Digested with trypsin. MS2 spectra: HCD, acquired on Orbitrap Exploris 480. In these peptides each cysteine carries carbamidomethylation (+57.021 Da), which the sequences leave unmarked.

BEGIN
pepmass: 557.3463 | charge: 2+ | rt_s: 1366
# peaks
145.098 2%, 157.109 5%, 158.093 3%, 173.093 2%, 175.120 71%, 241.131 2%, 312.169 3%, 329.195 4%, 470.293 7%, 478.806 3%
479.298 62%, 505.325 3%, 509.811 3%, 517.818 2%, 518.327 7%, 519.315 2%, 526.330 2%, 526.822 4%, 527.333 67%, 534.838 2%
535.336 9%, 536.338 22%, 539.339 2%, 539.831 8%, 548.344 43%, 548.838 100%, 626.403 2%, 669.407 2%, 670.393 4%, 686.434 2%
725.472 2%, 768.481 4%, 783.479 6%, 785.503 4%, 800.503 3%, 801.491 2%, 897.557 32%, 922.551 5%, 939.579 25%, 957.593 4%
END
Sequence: ATRVEILRR [very strong, 99%]
Molecular formula: C47H88N18O13; Monoisotopic mass: 1112.6778 Da; Cleavages seen: 6 of 8; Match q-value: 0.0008; Neutral mass: 1112.678 Da; Order not fixed by the main ion series: A1-T2, E5-I6
Labelled peaks: y1+ (175.120); y5+ (686.434); y6+ (785.503); b2+ (173.093); b3+ (329.195); b6+ (670.393); b7+ (783.479); b8+ (939.579); b8++ (470.293); y1-H2O+ (157.109); y1-NH3+ (158.093); y5-NH3+ (669.407); y6-NH3+ (768.481); b3-NH3+ (312.169); b8-NH3+ (922.551); a2+ (145.098); prec-H2O++ (548.344); prec-NH3++ (548.838)